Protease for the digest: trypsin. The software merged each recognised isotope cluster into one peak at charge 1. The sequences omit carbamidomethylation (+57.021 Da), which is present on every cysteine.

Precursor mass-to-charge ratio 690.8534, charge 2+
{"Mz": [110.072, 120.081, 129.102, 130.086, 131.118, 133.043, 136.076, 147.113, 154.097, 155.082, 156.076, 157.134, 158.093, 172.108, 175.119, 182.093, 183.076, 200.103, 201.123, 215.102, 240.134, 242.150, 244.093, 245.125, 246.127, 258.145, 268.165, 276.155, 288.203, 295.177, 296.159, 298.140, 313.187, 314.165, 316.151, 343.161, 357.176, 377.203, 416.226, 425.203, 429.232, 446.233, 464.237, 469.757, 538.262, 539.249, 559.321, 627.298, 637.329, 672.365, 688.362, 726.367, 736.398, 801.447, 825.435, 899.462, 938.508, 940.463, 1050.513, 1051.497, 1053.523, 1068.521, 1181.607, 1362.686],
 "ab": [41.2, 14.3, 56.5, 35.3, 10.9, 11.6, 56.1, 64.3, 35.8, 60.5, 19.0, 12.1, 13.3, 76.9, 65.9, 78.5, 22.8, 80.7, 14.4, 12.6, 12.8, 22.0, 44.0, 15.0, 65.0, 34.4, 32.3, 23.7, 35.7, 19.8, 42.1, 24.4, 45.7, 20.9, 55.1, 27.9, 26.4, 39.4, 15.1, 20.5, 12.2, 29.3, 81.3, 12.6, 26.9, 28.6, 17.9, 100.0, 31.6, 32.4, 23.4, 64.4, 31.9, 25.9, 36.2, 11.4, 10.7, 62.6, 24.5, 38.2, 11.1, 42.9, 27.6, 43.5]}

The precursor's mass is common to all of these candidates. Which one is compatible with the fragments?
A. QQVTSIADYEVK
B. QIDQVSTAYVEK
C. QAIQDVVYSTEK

Option C, QAIQDVVYSTEK. Matches among the b and y ions: 1 for A, 4 for B and 12 for C.

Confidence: almost certain, 99%
Peaks accounted for: 627.298 = y5, 464.237 = y4, 200.103 = b2, 182.093 = b2-H2O, 172.108 = a2, 726.367 = y6, 147.113 = y1, 940.463 = y8, 129.102 = y1-H2O, 136.076 = immonium Y, 313.187 = b3, 244.093 = int. QD, 1068.521 = y9, 296.159 = b3-NH3, 377.203 = y3, 1051.497 = y9-NH3, 825.435 = y7, 130.086 = y1-NH3, 258.145 = y2-H2O, 736.398 = b7-H2O, 637.329 = b6-H2O, 539.249 = b5-NH3, 343.161 = int. QDV, 1181.607 = y10, 538.262 = b5-H2O, 357.176 = int. IQD, 1050.513 = y9-H2O, 276.155 = y2, 183.076 = b2-NH3, 242.150 = int. IQ, 295.177 = b3-H2O, 215.102 = int. DV, 899.462 = b8-H2O